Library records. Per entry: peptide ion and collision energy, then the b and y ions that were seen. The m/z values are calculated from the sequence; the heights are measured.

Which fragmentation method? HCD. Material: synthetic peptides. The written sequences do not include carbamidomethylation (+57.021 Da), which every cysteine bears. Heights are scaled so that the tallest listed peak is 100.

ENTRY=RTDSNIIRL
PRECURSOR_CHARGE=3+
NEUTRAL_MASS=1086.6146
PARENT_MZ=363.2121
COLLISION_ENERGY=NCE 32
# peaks
132.102	13 (y(1))
258.156	8 (b(2))
288.203	94 (y(2))
373.183	71 (b(3))
401.287	100 (y(3))
460.215	35 (b(4))
514.371	21 (y(4))
574.258	42 (b(5))
628.414	9 (y(5))
END

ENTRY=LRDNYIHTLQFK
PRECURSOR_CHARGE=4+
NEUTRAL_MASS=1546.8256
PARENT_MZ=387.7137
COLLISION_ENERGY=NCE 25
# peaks
135.600	9 (b(2)^2)
147.113	38 (y(1))
193.113	15 (b(3)^2)
250.135	6 (b(4)^2)
270.192	31 (b(2))
294.181	31 (y(2))
318.689	5 (y(5)^2)
350.531	11 (y(8)^3)
385.219	36 (b(3))
387.219	100 (y(6)^2)
388.545	4 (y(9)^3)
422.240	13 (y(3))
443.761	54 (y(7)^2)
456.738	5 (b(7)^2)
467.914	4 (b(11)^3)
478.921	51 (y(11)^3)
499.262	58 (b(4))
507.262	9 (b(8)^2)
525.293	71 (y(8)^2)
535.324	14 (y(4))
563.804	11 (b(9)^2)
582.314	13 (y(9)^2)
636.372	44 (y(5))
662.326	9 (b(5))
773.430	30 (y(6))
775.410	5 (b(6))
END

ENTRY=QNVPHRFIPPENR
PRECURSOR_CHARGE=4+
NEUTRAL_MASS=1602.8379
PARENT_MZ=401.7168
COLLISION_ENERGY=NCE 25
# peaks
175.119	9 (y(1))
258.132	4 (y(4)^2)
289.162	34 (y(2))
293.824	3 (b(7)^3)
306.659	47 (y(5)^2)
331.519	10 (b(8)^3)
363.870	9 (b(9)^3)
366.699	3 (b(6)^2)
418.204	34 (y(3))
421.563	3 (y(10)^3)
440.233	35 (b(7)^2)
496.775	30 (b(8)^2)
514.785	3 (y(8)^2)
515.257	100 (y(4))
545.301	3 (b(9)^2)
612.310	33 (y(5))
631.841	21 (y(10)^2)
END

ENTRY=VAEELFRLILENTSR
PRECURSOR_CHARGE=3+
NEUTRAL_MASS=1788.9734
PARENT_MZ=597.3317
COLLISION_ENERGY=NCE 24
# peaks
171.113	26 (b(2))
175.119	1 (y(1))
239.124	1 (y(4)^2)
262.151	1 (y(2))
300.155	6 (b(3))
303.646	1 (y(5)^2)
360.188	5 (y(6)^2)
363.199	2 (y(3))
416.730	1 (y(7)^2)
423.229	8 (b(7)^2)
429.198	3 (b(4))
473.272	1 (y(8)^2)
477.242	9 (y(4))
479.771	11 (b(8)^2)
536.313	7 (b(9)^2)
542.282	3 (b(5))
551.322	5 (y(9)^2)
592.856	4 (b(10)^2)
606.284	16 (y(5))
624.857	22 (y(10)^2)
657.377	2 (b(11)^2)
681.399	19 (y(11)^2)
689.350	1 (b(6))
714.398	1 (b(12)^2)
719.368	29 (y(6))
745.920	29 (y(12)^2)
764.922	1 (b(13)^2)
810.441	100 (y(13)^2)
832.452	3 (y(7))
845.452	3 (b(7))
845.960	48 (y(14)^2)
945.536	1 (y(8))
958.536	10 (b(8))
1071.620	4 (b(9))
1184.704	1 (b(10))
END

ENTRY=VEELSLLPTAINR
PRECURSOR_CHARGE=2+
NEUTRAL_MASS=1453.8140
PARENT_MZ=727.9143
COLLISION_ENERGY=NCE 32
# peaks
175.119	3 (y(1))
229.118	27 (b(2))
289.162	3 (y(2))
336.195	1 (y(6)^2)
358.161	24 (b(3))
392.737	1 (y(7)^2)
402.246	2 (y(3))
471.245	4 (b(4))
473.283	2 (y(4))
558.277	4 (b(5))
574.331	2 (y(5))
671.383	100 (y(6))
784.468	32 (y(7))
897.552	16 (y(8))
984.584	27 (y(9))
1097.668	8 (y(10))
1226.710	5 (y(11))
1355.753	1 (y(12))
END

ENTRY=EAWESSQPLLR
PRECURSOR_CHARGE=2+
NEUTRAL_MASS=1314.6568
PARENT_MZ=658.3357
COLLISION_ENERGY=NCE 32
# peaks
175.119	9 (y(1))
201.087	6 (b(2))
288.203	4 (y(2))
387.166	8 (b(3))
401.287	1 (y(3))
498.340	52 (y(4))
516.209	3 (b(4))
558.296	1 (y(9)^2)
603.241	1 (b(5))
626.398	12 (y(5))
713.430	33 (y(6))
800.462	100 (y(7))
929.505	66 (y(8))
1115.584	16 (y(9))
1186.621	1 (y(10))
END

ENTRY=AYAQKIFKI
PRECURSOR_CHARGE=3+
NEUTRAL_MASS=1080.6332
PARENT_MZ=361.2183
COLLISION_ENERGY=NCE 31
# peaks
132.102	55 (y(1))
235.108	62 (b(2))
260.197	100 (y(2))
306.145	10 (b(3))
324.726	7 (y(5)^2)
407.265	85 (y(3))
424.274	41 (y(7)^2)
505.805	9 (y(8)^2)
520.349	35 (y(4))
648.444	82 (y(5))
776.503	21 (y(6))
847.540	18 (y(7))
END

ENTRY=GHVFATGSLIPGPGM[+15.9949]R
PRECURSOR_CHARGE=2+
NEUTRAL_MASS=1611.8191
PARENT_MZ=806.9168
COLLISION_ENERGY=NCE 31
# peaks
175.119	13 (y(1))
195.088	100 (b(2))
294.156	82 (b(3))
441.224	18 (b(4))
476.229	3 (y(4))
512.262	16 (b(5))
613.309	13 (b(6))
630.303	54 (y(6))
743.387	5 (y(7))
856.471	4 (y(8))
870.447	13 (b(9))
943.503	3 (y(9))
983.531	17 (b(10))
1000.524	21 (y(10))
1101.572	16 (y(11))
1172.609	14 (y(12))
1319.678	23 (y(13))
1418.746	7 (y(14))
END

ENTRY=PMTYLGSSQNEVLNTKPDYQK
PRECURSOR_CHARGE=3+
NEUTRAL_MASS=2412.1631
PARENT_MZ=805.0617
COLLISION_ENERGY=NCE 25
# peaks
147.113	18 (y(1))
229.101	25 (b(2))
275.171	9 (y(2))
330.148	24 (b(3))
438.235	13 (y(3))
493.212	19 (b(4))
497.254	10 (y(8)^2)
553.796	12 (y(9)^2)
603.330	9 (y(10)^2)
606.296	25 (b(5))
650.314	23 (y(5))
904.445	100 (y(16)^2)
960.987	45 (y(17)^2)
993.500	23 (y(8))
1042.518	16 (y(18)^2)
1093.042	55 (y(19)^2)
1158.562	16 (y(20)^2)
END

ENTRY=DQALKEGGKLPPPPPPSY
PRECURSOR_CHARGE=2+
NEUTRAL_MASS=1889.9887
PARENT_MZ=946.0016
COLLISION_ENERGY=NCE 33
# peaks
182.081	3 (y(1))
244.093	69 (b(2))
269.113	8 (y(2))
315.130	75 (b(3))
366.166	29 (y(3))
428.214	9 (b(4))
463.219	100 (y(4))
556.309	2 (b(5))
560.271	54 (y(5))
617.843	3 (b(12)^2)
657.324	48 (y(6))
666.370	2 (b(13)^2)
668.351	3 (y(13)^2)
685.352	9 (b(6))
742.373	2 (b(7))
754.377	10 (y(7))
851.430	6 (y(8))
927.489	3 (b(9))
END